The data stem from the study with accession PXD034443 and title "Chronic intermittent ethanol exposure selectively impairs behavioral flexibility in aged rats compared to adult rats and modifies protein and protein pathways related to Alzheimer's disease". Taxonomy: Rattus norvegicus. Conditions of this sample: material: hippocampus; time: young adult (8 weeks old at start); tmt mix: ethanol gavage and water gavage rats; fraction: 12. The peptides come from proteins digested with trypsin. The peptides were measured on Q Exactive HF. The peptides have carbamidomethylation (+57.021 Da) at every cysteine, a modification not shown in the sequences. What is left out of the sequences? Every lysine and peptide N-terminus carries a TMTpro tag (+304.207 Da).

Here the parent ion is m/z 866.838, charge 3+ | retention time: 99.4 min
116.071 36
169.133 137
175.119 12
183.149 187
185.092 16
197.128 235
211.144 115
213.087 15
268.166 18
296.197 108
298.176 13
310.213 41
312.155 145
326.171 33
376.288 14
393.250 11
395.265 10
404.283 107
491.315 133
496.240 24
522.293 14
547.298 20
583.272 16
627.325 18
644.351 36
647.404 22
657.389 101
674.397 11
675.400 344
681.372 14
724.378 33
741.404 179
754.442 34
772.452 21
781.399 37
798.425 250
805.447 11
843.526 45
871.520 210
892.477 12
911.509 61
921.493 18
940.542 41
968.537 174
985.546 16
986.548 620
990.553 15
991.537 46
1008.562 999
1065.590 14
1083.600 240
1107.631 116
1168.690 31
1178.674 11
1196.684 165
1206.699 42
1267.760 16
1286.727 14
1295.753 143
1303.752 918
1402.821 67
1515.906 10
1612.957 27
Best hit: VSPSPVDPIVPVVPIGPPPAGFR (confidence 0.99)
Mods: only the fixed ones; Calculated monoisotopic mass: 2597.4906 Da; Share of listed intensity explained: 97%; Cleavages seen: 18 of 22; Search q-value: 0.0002; Protein match: Pyruvate carboxylase, mitochondrial (Pc, P52873); Organism: Rattus norvegicus; Measured neutral mass: 2597.492 Da
Interpreted peaks: int. PV-CO at 169.133; y1 at 175.119; int. PI-CO at 183.149; int. SP at 185.092; int. PV at 197.128; int. PI at 211.144; int. DP at 213.087; int. PIG at 268.166; int. VPV at 296.197; int. PIV at 310.213; int. PVD at 312.155; int. DPI at 326.171; a1 at 376.288; int. PVVP at 393.250; int. VPVV at 395.265; b1 at 404.283; b2 at 491.315; int. PSPVD at 496.240; int. PVDPI at 522.293; y5 at 547.298; y6-NH3 at 627.325; y6 at 644.351; a4 at 647.404; b4-H2O at 657.389; b4 at 675.400; y7-NH3 at 724.378; y7 at 741.404; b5-H2O at 754.442; b5 at 772.452; y8-NH3 at 781.399; y8 at 798.425; a6 at 843.526; b6 at 871.520; y9 at 911.509; b7-H2O at 968.537; b7 at 986.548; y10-NH3 at 991.537; y10 at 1008.562; b8-H2O at 1065.590; b8 at 1083.600; y11 at 1107.631; a9 at 1168.690; b9-H2O at 1178.674; b9 at 1196.684; y12 at 1206.699; a10 at 1267.760; y13-NH3 at 1286.727; b10 at 1295.753; y13 at 1303.752; y14 at 1402.821; y15 at 1515.906; y16 at 1612.957